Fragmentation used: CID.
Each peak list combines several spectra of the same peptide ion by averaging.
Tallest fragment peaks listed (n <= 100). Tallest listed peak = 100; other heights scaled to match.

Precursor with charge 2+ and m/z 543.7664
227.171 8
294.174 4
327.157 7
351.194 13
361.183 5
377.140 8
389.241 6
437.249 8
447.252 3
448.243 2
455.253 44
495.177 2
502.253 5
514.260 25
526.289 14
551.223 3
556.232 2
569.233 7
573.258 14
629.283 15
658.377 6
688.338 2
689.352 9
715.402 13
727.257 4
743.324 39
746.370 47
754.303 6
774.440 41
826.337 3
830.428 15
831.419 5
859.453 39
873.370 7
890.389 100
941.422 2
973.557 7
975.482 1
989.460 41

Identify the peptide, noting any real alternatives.
PVFNDYGFK
Est. probability: 99%

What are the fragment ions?
y2 at 294.174, y3 at 351.194, internal VFN at 361.183, internal FND at 377.140, y4 at 514.260, b5-NH3 at 556.232, b5 at 573.258, y5 at 629.283, y6 at 743.324, y7-NH3 at 873.370, y7 at 890.389, y8 at 989.460

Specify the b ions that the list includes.
b5.